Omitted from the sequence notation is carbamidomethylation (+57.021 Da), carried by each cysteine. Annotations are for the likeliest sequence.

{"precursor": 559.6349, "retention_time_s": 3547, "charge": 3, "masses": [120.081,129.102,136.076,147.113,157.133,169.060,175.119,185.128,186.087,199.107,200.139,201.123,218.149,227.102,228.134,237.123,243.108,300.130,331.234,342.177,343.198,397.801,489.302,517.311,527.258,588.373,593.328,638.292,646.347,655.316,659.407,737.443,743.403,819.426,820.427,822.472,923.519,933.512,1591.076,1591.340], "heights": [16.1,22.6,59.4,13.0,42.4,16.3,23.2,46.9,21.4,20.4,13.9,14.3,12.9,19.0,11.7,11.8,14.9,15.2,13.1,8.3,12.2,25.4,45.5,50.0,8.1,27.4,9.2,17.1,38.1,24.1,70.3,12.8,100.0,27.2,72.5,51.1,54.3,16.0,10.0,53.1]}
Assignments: 147.113 is y1 +K | 218.149 is y2 +A | 331.234 is y3 +L | 489.302 is y5 +SA | 588.373 is y6 +V | 659.407 is y7 +A | 822.472 is y8 +Y | 923.519 is y9 +T | 186.087 is b2 +GQ | 300.130 is b3 +N | 527.258 is b5 +LN | 655.316 is b6 +Q | 129.102 is y1-18 | 200.139 is y2-18 | 201.123 is y2-17 | 169.060 is b2-17 | 638.292 is b6-17 | 157.133 is int(AL-28) | 185.128 is int(AL) | 228.134 is int(NL) | 243.108 is int(QN) | 342.177 is int(NLN) | 343.198 is int(SALA) | 136.076 is Imm-Y
Top candidate: GQNLNQVTYAVSALAK
ID confidence: confident, 99%
PTMs: none; Molecular formula: C73H121N21O24; Theoretical neutral mass: 1675.8893 Da; Error: -3.8 ppm; Explained intensity: 56%; Cleavages seen: 12 of 15; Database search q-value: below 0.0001; Observed mass: 1675.883 Da; Order not fixed by the main ion series: G1-Q2, L4-N5, S12-A13

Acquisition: organism=Schistosoma mansoni. The protease here was trypsin. Mass spectrometer used: Q Exactive HF.